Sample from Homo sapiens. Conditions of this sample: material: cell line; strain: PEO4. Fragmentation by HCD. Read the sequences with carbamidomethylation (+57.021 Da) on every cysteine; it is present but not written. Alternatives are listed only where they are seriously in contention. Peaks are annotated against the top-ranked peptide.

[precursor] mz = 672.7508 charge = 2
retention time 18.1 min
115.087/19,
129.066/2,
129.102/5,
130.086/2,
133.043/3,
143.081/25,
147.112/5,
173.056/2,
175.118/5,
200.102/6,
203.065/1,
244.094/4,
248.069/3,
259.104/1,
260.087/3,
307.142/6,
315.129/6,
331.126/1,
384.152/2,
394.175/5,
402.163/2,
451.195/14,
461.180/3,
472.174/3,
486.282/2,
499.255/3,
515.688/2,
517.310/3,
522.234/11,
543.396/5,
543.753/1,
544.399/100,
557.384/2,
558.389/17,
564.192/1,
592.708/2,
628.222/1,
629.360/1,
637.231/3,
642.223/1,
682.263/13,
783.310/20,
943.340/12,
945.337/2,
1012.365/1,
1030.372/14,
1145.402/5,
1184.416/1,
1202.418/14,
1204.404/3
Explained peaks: 115.087 a(2)+ | 129.066 internal-AG | 129.102 y(1)-H2O+ | 130.086 y(1)-NH3+ | 133.043 imm C(cam) | 143.081 b(2)+ | 147.112 y(1)+ | 173.056 internal-GD | 200.102 b(3)+ | 203.065 internal-DS | 244.094 internal-AGD | 248.069 internal-SC | 260.087 internal-GDS | 307.142 y(2)+ | 315.129 b(4)+ | 331.126 internal-AGDS | 384.152 b(5)-H2O+ | 394.175 y(3)+ | 402.163 b(5)+ | 451.195 y(4)+ | 472.174 y(8)++ | 515.688 y(9)++ | 522.234 y(5)+ | 564.192 y(10)-H2O++ | 592.708 y(11)-H2O++ | 628.222 y(12)-H2O++ | 637.231 y(12)++ | 682.263 y(6)+ | 783.310 y(7)+ | 943.340 y(8)+ | 1012.365 y(9)-H2O+ | 1030.372 y(9)+ | 1145.402 y(10)+ | 1184.416 y(11)-H2O+ | 1202.418 y(11)+
Peptide candidates:
- AAGDSCTCAGSCK (99%)
Elemental formula: C48H81N17O22S3
Monoisotopic mass: 1343.4904 Da
Precursor error: -2.5 ppm
Backbone bonds with an ion: 12 of 12
Protein: Metallothionein-2 (MT2A, P02795)
Protein's organism: Homo sapiens